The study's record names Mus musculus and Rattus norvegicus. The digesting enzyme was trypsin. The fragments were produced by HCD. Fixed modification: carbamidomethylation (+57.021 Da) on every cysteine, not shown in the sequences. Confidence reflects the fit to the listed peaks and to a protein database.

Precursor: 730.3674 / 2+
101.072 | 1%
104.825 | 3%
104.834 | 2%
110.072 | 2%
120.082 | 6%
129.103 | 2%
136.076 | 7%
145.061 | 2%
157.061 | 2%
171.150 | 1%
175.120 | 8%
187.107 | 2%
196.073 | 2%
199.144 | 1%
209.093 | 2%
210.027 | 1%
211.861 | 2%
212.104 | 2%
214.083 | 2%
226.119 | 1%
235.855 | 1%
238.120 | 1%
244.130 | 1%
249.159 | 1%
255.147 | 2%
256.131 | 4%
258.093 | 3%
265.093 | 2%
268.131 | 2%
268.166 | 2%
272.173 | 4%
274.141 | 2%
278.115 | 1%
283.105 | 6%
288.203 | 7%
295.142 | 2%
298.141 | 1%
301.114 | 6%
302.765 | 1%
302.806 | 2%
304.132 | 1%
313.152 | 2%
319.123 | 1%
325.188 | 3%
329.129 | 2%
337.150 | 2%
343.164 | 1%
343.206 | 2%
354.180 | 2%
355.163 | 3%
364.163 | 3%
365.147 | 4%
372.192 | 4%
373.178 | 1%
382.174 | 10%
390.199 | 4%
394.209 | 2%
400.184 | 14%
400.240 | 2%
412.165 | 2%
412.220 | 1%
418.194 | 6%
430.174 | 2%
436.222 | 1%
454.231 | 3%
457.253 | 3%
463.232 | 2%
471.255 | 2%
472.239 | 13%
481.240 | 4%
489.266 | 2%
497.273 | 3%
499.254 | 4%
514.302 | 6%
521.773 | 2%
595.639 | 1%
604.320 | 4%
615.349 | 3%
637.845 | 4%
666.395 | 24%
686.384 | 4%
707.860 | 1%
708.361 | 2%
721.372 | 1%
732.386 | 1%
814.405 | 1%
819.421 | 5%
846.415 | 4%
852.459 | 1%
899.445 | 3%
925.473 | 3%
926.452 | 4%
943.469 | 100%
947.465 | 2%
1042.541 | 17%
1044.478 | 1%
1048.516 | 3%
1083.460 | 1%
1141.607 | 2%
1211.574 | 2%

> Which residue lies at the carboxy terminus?
It is arginine (R).

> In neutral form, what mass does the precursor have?
Subtract 1.00728 from the m/z and multiply the result by 2: 1458.720 Da.

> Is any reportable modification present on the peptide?
No, nothing to report.

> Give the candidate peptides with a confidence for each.
1) GSSSVVPCATPELR	0.99

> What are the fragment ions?
145.061 b2
171.150 internal-VV-CO
175.120 y1
187.107 internal-SV
199.144 internal-VV
214.083 b3-H2O
256.131 internal-SSV-H2O
258.093 internal-PC
274.141 internal-SSV
288.203 y2
301.114 b4-H2O
319.123 b4
329.129 internal-PCA
390.199 a5
400.184 b5-H2O
418.194 b5
430.174 internal-PCAT
463.232 y8-H2O^2+
472.239 y8^2+
497.273 y4-NH3
499.254 b6-H2O
514.302 y4
521.773 y9^2+
615.349 y5
686.384 y6
846.415 y7
926.452 y8-NH3
943.469 y8
1042.541 y9
1141.607 y10
Another precursor seems to contribute: SSFSNTPNSGYTQSQFNAPR (3+), giving y2 272.173, y4 457.253, y5 604.320, y6 732.386, y9 1048.516